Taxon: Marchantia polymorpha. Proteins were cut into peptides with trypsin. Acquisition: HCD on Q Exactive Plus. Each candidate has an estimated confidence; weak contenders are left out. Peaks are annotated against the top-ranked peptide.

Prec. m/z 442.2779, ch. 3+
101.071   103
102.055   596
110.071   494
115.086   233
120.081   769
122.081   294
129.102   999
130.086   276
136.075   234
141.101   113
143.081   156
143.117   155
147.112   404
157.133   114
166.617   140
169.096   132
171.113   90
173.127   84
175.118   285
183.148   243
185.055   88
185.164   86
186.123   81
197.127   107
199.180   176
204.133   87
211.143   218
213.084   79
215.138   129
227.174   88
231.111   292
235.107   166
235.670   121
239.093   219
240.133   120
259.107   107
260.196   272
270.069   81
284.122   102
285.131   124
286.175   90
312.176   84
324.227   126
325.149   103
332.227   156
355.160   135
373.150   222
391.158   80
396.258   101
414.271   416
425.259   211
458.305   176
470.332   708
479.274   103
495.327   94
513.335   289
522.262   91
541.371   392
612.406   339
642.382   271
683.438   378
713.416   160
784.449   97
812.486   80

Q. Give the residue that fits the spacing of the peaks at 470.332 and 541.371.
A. The two peaks differ by 71.039; this matches alanine (A), residue mass 71.037.

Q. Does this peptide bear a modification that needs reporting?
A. None.

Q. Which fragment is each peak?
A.
147.112	y1
260.196	y2
470.332	y4
235.670	y4++
541.371	y5
612.406	y6
683.438	y7
812.486	y8
414.271	b4
513.335	b5
642.382	b6
713.416	b7
784.449	b8
129.102	y1-H2O
130.086	y1-NH3
396.258	b4-H2O
495.327	b5-H2O
240.133	internal-AAP
286.175	internal-TLA
324.227	internal-PLL
102.055	imm(E)

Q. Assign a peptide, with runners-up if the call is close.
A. KTLAVEAAAPLLK (confident)

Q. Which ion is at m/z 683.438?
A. The peak at m/z 683.438 is the ion y7, which here means the last 7 residues (AAAPLLK), charge 1+.

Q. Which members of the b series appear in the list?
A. b4, b5, b6, b7 and b8.

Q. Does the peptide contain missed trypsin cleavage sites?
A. The chain stayed uncut after K1, which makes 1.

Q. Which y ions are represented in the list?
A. y1, y2, y4, y5, y6, y7 and y8.